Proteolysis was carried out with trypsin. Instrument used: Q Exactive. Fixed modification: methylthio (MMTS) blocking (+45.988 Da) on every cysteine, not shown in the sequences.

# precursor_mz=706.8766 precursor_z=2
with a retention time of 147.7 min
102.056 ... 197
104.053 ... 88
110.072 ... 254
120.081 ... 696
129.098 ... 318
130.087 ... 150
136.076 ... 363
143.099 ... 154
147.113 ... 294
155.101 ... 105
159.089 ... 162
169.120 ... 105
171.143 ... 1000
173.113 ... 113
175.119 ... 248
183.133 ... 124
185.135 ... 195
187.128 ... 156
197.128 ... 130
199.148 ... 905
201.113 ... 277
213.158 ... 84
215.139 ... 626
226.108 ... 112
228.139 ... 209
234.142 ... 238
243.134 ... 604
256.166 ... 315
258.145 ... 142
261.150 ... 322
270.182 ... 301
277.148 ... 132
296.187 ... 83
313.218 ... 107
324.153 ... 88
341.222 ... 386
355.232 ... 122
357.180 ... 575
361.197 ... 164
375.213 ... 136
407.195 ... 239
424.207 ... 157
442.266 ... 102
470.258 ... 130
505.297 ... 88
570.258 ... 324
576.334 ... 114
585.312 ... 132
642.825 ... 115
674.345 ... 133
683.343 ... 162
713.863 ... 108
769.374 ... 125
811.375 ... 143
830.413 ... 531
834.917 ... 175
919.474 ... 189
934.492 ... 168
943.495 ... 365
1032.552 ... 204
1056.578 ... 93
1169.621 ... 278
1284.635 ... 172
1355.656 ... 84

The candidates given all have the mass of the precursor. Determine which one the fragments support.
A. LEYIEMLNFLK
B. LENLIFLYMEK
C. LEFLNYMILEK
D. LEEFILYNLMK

Selected: B, LENLIFLYMEK. b and y ions matched to peaks: 2 for A, 10 for B, 2 for C and 2 for D.

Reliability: 0.99
Peak annotations: 147.113 y1 | 407.195 y3 | 570.258 y4 | 683.343 y5 | 830.413 y6 | 943.495 y7 | 1056.578 y8 | 243.134 b2 | 357.180 b3 | 470.258 b4 | 130.087 y1-NH3 | 258.145 y2-H2O | 215.139 a2 | 442.266 a4 | 102.056 Imm-E | 104.053 Imm-M | 120.081 Imm-F | 136.076 Imm-Y